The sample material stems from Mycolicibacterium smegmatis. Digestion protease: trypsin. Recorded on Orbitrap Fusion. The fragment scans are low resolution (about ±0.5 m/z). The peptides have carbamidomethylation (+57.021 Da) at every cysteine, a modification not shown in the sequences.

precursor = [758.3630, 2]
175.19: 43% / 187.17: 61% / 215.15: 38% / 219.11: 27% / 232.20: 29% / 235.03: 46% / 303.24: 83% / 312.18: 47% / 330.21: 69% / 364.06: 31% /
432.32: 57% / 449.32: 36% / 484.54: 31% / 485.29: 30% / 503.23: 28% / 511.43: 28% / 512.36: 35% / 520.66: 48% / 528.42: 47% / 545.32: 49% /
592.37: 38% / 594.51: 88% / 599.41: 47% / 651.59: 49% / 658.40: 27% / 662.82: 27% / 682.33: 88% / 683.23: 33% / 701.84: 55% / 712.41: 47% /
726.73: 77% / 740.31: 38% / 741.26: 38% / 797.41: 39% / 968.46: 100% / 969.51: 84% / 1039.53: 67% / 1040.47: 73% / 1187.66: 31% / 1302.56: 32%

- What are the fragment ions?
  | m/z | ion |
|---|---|
| 175.19 | y1 +R |
| 232.20 | y2 +G |
| 303.24 | y3 +A |
| 432.32 | y4 +E |
| 545.32 | y5 +L |
| 682.33 | y6 +H |
| 797.41 | y7 +D |
| 968.46 | y9 +GN |
| 1039.53 | y10 +A |
| 651.59 | y12++ +DF |
| 701.84 | y13++ +T |
| 215.15 | b2 +IT |
| 330.21 | b3 +D |
| 511.43 | y10-H2O++ |
| 312.18 | b3-H2O |
| 187.17 | a2 |
| 683.23 | y6 isotope |

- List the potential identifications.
  ITDFAGNDHLEAGR, very high

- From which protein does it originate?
  Glutamine--fructose-6-phosphate aminotransferase [isomerizing] (glmS, O68956), residues 233 to 246.

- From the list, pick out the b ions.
  b2 and b3.

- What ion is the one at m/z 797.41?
  The ion y7 gives the peak at m/z 797.41; it corresponds to the last 7 residues (DHLEAGR), charge 1+.